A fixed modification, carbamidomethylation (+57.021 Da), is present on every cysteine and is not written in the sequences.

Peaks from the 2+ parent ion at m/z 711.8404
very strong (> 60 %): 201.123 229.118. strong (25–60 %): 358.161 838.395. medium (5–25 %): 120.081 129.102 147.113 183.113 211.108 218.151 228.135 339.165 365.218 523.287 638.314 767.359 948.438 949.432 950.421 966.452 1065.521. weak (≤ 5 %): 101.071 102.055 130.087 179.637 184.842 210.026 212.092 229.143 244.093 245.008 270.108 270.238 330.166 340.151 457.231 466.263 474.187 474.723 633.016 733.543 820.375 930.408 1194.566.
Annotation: 101.071 immonium Q, 102.055 immonium E, 120.081 immonium F, 129.102 y1-18, 130.087 y1-17, 147.113 y1, 201.123 a2, 211.108 b2-18, 218.151 y2, 228.135 int. VQ, 229.118 b2, 330.166 a3, 340.151 b3-18, 358.161 b3, 365.218 y3, 457.231 b4, 466.263 y4, 474.723 y9-18^2, 523.287 y5, 638.314 y6, 767.359 y7, 838.395 y8, 948.438 y9-18, 949.432 y9-17, 966.452 y9, 1065.521 y10, 1194.566 y11
Leading candidate: DLEVQAEDGTFAK 99%
PTMs: none
Bonds covered: 11 of 12

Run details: Peptides were generated by digestion with trypsin.